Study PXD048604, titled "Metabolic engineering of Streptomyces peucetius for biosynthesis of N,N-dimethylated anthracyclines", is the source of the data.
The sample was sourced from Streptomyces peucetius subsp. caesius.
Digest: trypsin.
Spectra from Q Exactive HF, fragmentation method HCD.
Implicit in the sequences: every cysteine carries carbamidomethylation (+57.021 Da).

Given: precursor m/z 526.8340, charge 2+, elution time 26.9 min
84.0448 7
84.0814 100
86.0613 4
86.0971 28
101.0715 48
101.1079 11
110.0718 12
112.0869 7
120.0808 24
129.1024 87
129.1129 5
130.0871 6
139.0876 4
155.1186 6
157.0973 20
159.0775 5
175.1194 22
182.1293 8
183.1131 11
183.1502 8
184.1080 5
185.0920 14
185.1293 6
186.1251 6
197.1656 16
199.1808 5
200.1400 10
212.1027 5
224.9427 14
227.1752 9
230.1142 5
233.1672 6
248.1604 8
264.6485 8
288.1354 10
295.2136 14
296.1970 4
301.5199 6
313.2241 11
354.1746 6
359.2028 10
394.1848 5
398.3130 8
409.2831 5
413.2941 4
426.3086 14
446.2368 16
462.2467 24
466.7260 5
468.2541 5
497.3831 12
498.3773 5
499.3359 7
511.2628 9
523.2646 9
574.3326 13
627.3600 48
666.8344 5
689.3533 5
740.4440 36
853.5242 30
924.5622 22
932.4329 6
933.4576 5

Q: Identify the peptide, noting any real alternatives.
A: KALIVPGGAAR - confident

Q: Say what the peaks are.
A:
175.1194	y1
264.6485	y6(2+)
627.3600	y7
740.4440	y8
853.5242	y9
924.5622	y10
200.1400	b2
313.2241	b3
426.3086	b4
511.2628	y6-17
182.1293	b2-18
183.1131	b2-17
295.2136	b3-18
296.1970	b3-17
409.2831	b4-17
101.1079	a1
398.3130	a4
212.1027	internal-PGG
84.0814	imm. K-17
86.0971	imm. L/I
112.0869	imm. R-17
129.1129	imm. R

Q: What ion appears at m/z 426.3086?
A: Assignment for m/z 426.3086: b4, i.e. the first 4 residues (KALI), charge 1+.

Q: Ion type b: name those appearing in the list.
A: b2, b3 and b4.

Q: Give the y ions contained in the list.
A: y1, y6, y7, y8, y9 and y10.

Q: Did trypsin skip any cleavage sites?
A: Yes, 1; the enzyme did not cut after K1.